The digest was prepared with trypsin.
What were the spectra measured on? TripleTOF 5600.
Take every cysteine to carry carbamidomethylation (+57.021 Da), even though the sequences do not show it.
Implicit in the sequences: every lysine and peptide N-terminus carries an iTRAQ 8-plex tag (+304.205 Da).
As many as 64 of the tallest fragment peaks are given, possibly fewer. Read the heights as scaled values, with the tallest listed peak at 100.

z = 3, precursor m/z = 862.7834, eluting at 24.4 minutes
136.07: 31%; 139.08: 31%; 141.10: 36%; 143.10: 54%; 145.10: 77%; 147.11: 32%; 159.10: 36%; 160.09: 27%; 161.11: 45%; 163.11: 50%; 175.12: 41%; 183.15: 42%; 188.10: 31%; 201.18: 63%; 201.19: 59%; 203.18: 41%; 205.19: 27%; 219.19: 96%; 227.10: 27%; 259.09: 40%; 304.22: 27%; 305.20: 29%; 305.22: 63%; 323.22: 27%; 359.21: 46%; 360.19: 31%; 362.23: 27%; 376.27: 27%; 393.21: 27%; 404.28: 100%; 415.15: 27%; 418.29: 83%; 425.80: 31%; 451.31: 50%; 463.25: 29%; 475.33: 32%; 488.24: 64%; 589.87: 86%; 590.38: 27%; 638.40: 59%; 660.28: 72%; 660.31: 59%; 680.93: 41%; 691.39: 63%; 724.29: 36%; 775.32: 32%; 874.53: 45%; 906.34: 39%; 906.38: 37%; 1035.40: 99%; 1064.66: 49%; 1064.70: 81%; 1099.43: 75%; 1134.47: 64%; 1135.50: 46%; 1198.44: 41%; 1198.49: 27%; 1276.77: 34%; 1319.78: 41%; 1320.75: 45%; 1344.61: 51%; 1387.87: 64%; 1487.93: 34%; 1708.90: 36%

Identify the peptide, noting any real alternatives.
IKVDNPIVEMDGDEM[+15.9949]TR
Posterior probability: 95%

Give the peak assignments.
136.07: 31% unassigned; 139.08: 31% unassigned; 141.10: 36% unassigned; 143.10: 54% unassigned; 145.10: 77% unassigned; 147.11: 32% unassigned; 159.10: 36% unassigned; 160.09: 27% unassigned; 161.11: 45% unassigned; 163.11: 50% unassigned; 175.12: 41% y_1; 183.15: 42% unassigned; 188.10: 31% unassigned; 201.18: 63% unassigned; 201.19: 59% unassigned; 203.18: 41% unassigned; 205.19: 27% unassigned; 219.19: 96% unassigned; 227.10: 27% unassigned; 259.09: 40% unassigned; 304.22: 27% unassigned; 305.20: 29% unassigned; 305.22: 63% unassigned; 323.22: 27% unassigned; 359.21: 46% unassigned; 360.19: 31% unassigned; 362.23: 27% unassigned; 376.27: 27% unassigned; 393.21: 27% unassigned; 404.28: 100% unassigned; 415.15: 27% unassigned; 418.29: 83% b_1; 425.80: 31% b_2²⁺; 451.31: 50% unassigned; 463.25: 29% unassigned; 475.33: 32% b_3²⁺; 488.24: 64% y_4-CH4SO; 589.87: 86% b_5²⁺; 590.38: 27% unassigned; 638.40: 59% b_6²⁺; 660.28: 72% unassigned; 660.31: 59% unassigned; 680.93: 41% unassigned; 691.39: 63% unassigned; 724.29: 36% y_6; 775.32: 32% y_7-CH4SO; 874.53: 45% unassigned; 906.34: 39% unassigned; 906.38: 37% unassigned; 1035.40: 99% y_9-CH4SO; 1064.66: 49% unassigned; 1064.70: 81% b_4; 1099.43: 75% unassigned; 1134.47: 64% y_10-CH4SO; 1135.50: 46% unassigned; 1198.44: 41% unassigned; 1198.49: 27% y_10; 1276.77: 34% unassigned; 1319.78: 41% unassigned; 1320.75: 45% unassigned; 1344.61: 51% y_12-CH4SO; 1387.87: 64% unassigned; 1487.93: 34% b_8; 1708.90: 36% unassigned

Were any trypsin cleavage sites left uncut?
Total missed: 1 (after K2).

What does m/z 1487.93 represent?
That's b_8 at m/z 1487.93, in other words the first 8 residues (IKVDNPIV), charge 1+.

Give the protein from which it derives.
Isocitrate dehydrogenase [NADP] (Ahy_A07g032256, A0A444YCA5), residues 6 to 22.

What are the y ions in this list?
y1, y6 and y10.